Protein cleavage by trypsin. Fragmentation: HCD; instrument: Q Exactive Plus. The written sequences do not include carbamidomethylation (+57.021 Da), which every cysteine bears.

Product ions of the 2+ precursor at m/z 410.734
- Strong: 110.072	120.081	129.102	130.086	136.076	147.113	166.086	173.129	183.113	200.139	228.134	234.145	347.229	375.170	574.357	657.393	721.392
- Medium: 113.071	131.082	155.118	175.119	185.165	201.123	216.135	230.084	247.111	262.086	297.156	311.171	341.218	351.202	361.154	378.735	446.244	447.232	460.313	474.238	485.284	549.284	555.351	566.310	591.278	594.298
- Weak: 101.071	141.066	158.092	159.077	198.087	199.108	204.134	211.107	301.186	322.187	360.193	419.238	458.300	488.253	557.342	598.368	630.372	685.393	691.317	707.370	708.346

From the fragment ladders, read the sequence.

The precursor has m/z 410.734 and charge 2+, which gives a neutral mass of 819.453 Da.

y series, C-terminal residue first, counted from water plus a proton (19.018):
y1 147.113: +128.095 = K
y2 234.145: +87.032 = S
y3 347.229: +113.084 = L/I
y4 460.313: +113.084 = L/I
y5 574.357: +114.044 = N
y6 721.392: +147.035 = M(+15.99)
Delta mass, final y ion to intact peptide (MH+): 99.07 = V

b ladder as read from the N-terminus, with a proton (1.007) as the base:
b2 247.111: +246.104 = a gap consistent with M(+15.99) + V
b3 361.154: +114.043 = N
b4 474.238: +113.084 = L/I
Step from the final b ion to the whole peptide (MH+ - H2O): 328.21 = unidentified residues

Assigned peptide VM[Oxidation]NLISK, theoretical mass 819.452 Da. Note that the steps do not separate L from I.

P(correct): 0.99
Explained peaks: 129.102 (y1-H2O) | 130.086 (y1-NH3) | 147.113 (y1) | 183.113 (b2-CH4SO) | 216.135 (y2-H2O) | 234.145 (y2) | 247.111 (b2) | 297.156 (b3-CH4SO) | 341.218 (int NLI) | 347.229 (y3) | 361.154 (b3) | 375.170 (int M[Oxidation]NL) | 378.735 (precursor-CH4SO++) | 446.244 (a4) | 460.313 (y4) | 474.238 (b4) | 488.253 (int M[Oxidation]NLI) | 574.357 (y5) | 657.393 (y6-CH4SO) | 721.392 (y6)